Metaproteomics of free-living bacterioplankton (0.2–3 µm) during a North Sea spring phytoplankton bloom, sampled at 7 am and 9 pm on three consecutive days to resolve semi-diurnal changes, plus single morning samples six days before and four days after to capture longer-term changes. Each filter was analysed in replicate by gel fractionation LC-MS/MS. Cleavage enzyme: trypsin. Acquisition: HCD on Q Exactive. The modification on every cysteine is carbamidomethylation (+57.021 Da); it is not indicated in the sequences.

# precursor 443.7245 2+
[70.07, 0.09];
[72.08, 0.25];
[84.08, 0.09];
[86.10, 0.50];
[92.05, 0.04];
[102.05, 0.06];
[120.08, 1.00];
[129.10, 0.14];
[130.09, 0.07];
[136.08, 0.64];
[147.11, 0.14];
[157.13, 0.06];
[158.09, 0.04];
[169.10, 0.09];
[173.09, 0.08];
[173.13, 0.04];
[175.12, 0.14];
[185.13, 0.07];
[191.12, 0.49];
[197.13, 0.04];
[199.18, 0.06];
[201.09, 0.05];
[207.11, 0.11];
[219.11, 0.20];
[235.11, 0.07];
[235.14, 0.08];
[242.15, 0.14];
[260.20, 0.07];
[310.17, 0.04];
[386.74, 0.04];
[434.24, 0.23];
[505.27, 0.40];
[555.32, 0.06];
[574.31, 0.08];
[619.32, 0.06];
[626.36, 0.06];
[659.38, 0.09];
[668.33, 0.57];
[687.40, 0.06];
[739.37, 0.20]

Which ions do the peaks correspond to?
175.12 y1 +R, 434.24 y4 +STA, 505.27 y5 +A, 668.33 y6 +Y, 739.37 y7 +A, 219.11 b2 +FA, 158.09 y1-NH3, 191.12 a2, 173.09 TA internal, 207.11 AY-CO internal, 235.11 AY internal, 120.08 F immonium, 136.08 Y immonium

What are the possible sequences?
FAYASTAR - firm

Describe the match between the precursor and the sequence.
The theoretical value, m/z 443.7245, yields a relative error of 0.0 ppm.

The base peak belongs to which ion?
mz=120.08; ion=F immonium; description=the immonium ion of phenylalanine